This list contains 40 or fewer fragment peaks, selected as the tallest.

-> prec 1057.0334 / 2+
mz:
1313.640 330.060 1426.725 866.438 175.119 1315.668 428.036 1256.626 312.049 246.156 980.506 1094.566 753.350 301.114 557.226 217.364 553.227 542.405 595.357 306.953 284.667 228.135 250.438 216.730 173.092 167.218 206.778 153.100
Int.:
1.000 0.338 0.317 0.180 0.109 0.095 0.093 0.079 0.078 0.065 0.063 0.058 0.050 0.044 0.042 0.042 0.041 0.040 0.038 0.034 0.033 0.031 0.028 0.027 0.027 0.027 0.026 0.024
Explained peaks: 175.12 = y1 | 228.14 = internal NL | 246.16 = y2 | 301.11 = internal GEN | 557.23 = b6-NH3 | 753.35 = y7 | 866.44 = y8 | 1256.63 = y11 | 1313.64 = y12 | 1426.73 = y13
Candidate: VSSGENLIGYNILGSYAEAR - 0.90
Mods: none; Molecular formula: C92H145N25O32; Calculated mass: 2112.0487 Da; Precursor error: +1.7 ppm; Share of listed intensity explained: 63%

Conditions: Digestion protease: trypsin.